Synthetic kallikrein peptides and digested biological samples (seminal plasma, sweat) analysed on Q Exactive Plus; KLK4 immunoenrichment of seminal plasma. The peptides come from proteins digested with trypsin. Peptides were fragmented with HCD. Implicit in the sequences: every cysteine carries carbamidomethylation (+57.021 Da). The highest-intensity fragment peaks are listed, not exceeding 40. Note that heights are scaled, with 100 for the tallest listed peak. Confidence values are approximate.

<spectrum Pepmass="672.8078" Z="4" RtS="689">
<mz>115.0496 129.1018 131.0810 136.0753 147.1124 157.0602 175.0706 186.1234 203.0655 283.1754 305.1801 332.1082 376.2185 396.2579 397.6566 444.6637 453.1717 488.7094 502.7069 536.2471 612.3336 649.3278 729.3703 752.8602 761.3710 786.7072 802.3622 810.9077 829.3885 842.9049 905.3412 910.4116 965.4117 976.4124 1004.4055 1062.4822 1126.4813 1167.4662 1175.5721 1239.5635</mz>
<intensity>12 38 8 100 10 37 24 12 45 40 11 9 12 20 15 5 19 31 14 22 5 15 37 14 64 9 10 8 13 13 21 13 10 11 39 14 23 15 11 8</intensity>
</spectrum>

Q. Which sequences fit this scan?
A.
* SDEECRQVYPGKITDNM[Oxidation]LCAGTK [99%]

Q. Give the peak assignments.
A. 147.1124 = y1, 305.1801 = y3, 376.2185 = y4, 536.2471 = y5, 649.3278 = y6, 910.4116 = y8, 1126.4813 = y10, 1239.5635 = y11, 761.3710 = y14^2, 842.9049 = y15^2, 829.3885 = y21^3, 203.0655 = b2, 332.1082 = b3, 905.3412 = b7, 453.1717 = b7^2, 1004.4055 = b8, 502.7069 = b8^2, 1167.4662 = b9, 129.1018 = y1-18, 1062.4822 = y10-64, 1175.5721 = y11-64, 729.3703 = y14-64^2, 752.8602 = y14-17^2, 810.9077 = y15-64^2, 444.6637 = b7-17^2, 175.0706 = a2, 976.4124 = a8, 186.1234 = internal GK, 283.1754 = internal PGK, 396.2579 = internal PGKI, 612.3336 = internal PGKITD, 136.0753 = imm(Y)

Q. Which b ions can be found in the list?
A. b2, b3, b7, b8 and b9.